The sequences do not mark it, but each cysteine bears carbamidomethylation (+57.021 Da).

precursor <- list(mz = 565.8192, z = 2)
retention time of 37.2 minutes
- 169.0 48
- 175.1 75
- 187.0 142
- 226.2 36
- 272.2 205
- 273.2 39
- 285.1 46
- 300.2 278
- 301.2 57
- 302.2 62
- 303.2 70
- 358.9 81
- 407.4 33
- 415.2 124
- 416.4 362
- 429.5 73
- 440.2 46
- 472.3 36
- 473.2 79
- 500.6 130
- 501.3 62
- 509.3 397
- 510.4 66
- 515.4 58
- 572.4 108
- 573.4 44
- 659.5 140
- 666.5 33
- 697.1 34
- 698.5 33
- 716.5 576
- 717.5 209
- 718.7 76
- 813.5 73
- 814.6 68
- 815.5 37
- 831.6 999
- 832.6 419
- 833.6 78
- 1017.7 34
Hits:
1. LWDGSGVIKR (99%)
Chemical formula: C51H83N15O14
Calculated monoisotopic mass: 1129.6244 Da
Error: -0.5 ppm
Explained intensity: 80%
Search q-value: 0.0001
Source protein: Amine oxidase (IL4I1, A0A8D0TQD1)
Taxon: Sus scrofa
Measured neutral mass: 1129.624 Da
Residues whose order the peaks leave open: none
Fragment ions:
mz,ion
831.6,y8
716.5,y7
832.6,y8 M+1
509.3,y9 2+
416.4,y3
300.2,b2
717.5,y7 M+1
272.2,a2
659.5,y6
500.6,y9-H2O 2+
415.2,b3
572.4,y5
358.9,y7 2+
175.1,y1
813.5,y8-H2O
303.2,y2
515.4,y4
573.4,y5 M+1
472.3,b4
1017.7,y9
698.5,y7-H2O

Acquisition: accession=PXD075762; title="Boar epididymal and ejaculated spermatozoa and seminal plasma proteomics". The sample material stems from Sus scrofa domesticus. The study characterises the proteomes of boar epididymal spermatozoa, ejaculated spermatozoa and seminal plasma to identify seminal plasma proteins bound to ejaculated sperm. Pooled samples from several boars were separated by SDS-PAGE into 20 gel bands each, and each band was analysed by nanoLC-MS/MS, in technical triplicate for the sperm samples. Experimental condition: strain: Pietrain; material: epididymal spermatozoa; health: mature fertile; fraction: gel band 14; extract: SDS extraction, SDS-PAGE in-gel tryptic digest. Proteins were cut into peptides with trypsin. Spectra from LTQ Orbitrap Velos, fragmentation method CID. Expect fragment mass errors of up to 0.5 m/z.